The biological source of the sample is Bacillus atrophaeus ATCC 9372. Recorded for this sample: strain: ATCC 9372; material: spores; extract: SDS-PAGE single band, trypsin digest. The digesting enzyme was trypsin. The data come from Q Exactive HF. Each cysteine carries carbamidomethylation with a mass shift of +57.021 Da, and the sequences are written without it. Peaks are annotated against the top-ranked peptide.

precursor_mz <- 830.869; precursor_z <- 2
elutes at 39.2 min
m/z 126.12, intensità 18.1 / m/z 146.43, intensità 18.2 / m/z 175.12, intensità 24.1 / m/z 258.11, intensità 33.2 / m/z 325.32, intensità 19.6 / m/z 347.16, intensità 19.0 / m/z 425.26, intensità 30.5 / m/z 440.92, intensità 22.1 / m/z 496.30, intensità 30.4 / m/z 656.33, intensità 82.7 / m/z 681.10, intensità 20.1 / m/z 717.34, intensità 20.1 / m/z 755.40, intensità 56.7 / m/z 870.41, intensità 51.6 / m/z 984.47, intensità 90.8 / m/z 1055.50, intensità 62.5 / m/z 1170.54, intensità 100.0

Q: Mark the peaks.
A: 175.12 y1 | 425.26 y3 | 496.30 y4 | 656.33 y5 | 755.40 y6 | 870.41 y7 | 984.47 y8 | 1055.50 y9 | 1170.54 y10 | 258.11 b3-18

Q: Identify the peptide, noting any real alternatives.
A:
1. SSTSQDANDVCAHIR: 0.99

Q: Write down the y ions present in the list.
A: y1, y3, y4, y5, y6, y7, y8, y9 and y10.

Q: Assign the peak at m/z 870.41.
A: At m/z 870.41 the ion is y7, which denotes the last 7 residues (DVCAHIR), charge 1+.

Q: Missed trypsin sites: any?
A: No, none.